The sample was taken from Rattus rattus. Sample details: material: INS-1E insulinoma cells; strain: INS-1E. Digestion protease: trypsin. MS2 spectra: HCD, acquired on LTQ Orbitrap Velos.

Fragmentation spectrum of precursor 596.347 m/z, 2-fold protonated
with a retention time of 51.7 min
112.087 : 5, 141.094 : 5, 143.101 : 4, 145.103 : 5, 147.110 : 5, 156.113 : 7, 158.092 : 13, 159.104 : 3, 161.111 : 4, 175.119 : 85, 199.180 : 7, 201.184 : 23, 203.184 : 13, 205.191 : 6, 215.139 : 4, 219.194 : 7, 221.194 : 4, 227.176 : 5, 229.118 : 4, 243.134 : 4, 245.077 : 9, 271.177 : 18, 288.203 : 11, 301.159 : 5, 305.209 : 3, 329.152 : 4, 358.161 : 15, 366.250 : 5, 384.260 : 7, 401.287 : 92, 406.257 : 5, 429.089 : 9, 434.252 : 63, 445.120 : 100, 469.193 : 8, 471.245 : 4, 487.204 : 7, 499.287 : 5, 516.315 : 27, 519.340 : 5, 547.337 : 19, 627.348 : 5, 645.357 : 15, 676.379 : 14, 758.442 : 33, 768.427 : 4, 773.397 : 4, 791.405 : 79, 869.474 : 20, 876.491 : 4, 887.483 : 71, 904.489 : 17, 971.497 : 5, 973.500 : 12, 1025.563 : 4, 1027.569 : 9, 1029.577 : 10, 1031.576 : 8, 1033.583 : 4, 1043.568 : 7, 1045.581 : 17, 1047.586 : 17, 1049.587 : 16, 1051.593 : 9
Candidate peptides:
- [+304.2054]-EIEDLLR | probable, 85%
- [+304.2054]-ELEDLLR | outside chance, 10%
PTMs: an iTRAQ 8-plex tag on the N-terminus
Monoisotopic mass: 1190.6814 Da
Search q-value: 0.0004
Measured neutral mass: 1190.679 Da
Fragment assignments (top candidate): 175.119 y1, 288.203 y2, 401.287 y3, 516.315 y4, 645.357 y5, 758.442 y6, 434.252 b1, 547.337 b2, 676.379 b3, 791.405 b4, 904.489 b5, 158.092 y1-17, 271.177 y2-17, 384.260 y3-17, 499.287 y4-17, 627.348 y5-18, 773.397 b4-18, 406.257 a1, 519.340 a2, 876.491 a5, 199.180 int(LL-28), 215.139 int(IE-28), 227.176 int(LL), 229.118 int(DL), 243.134 int(IE), 245.077 int(ED), 358.161 int(IED), 471.245 int(IEDL), 112.087 immonium R-17, 305.209 whole tag